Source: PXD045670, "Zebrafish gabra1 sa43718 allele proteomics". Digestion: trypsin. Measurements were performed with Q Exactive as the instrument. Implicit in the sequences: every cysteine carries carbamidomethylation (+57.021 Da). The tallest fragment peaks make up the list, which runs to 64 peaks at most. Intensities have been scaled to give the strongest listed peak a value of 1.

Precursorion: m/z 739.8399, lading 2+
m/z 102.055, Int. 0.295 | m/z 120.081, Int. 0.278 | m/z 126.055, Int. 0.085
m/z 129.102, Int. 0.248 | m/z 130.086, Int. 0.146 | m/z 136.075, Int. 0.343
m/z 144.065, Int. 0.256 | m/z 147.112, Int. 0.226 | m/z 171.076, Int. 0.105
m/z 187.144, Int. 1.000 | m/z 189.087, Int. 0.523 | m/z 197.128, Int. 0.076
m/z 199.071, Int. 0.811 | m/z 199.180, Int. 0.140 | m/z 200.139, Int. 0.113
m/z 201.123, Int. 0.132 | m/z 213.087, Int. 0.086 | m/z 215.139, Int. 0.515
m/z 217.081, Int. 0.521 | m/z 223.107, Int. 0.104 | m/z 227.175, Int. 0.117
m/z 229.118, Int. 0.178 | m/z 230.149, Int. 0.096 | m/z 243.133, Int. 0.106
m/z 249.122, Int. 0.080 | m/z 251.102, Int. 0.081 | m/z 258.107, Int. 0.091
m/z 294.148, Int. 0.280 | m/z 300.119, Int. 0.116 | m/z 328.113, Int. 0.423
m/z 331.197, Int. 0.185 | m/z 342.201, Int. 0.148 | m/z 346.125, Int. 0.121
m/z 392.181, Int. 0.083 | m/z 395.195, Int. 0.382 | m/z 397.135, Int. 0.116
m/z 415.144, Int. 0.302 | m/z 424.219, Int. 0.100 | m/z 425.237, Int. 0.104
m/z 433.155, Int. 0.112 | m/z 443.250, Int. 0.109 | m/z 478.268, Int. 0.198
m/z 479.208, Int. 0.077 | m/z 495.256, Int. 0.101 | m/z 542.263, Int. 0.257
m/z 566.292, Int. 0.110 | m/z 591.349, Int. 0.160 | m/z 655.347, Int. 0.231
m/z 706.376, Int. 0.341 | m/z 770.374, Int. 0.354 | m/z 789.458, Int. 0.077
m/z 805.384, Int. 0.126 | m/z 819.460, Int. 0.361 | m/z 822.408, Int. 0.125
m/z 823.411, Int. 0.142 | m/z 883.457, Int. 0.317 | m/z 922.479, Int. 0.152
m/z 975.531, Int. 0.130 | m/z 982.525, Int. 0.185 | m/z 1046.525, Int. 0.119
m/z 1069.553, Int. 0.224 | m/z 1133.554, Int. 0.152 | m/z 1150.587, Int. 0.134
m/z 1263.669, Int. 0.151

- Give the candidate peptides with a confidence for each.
  DTESYLDLFTM[Oxidation]K
Confidence: 0.99

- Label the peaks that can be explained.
  immonium E = 102.06, immonium F = 120.08, y1-H2O = 129.10, y1-NH3 = 130.09, immonium Y = 136.08, y1 = 147.11, a2 = 189.09, b2-H2O = 199.07, LD-CO internal = 201.12, b2 = 217.08, SY-CO internal = 223.11, LD internal = 229.12, y2-CH4SO = 230.15, FT internal = 249.12, SY internal = 251.10, y2 = 294.15, b3-H2O = 328.11, y3-CH4SO = 331.20, LDL internal = 342.20, b3 = 346.13, YLD internal = 392.18, y3 = 395.20, b4-H2O = 415.14, b4 = 433.16, y4-CH4SO = 478.27, y4 = 542.26, y5-CH4SO = 591.35, y5 = 655.35, y6-CH4SO = 706.38, y6 = 770.37, y7-CH4SO = 819.46, y7 = 883.46, y8-CH4SO = 982.53, y8 = 1046.53, y9-CH4SO = 1069.55, y9 = 1133.55

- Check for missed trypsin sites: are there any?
  Zero missed sites.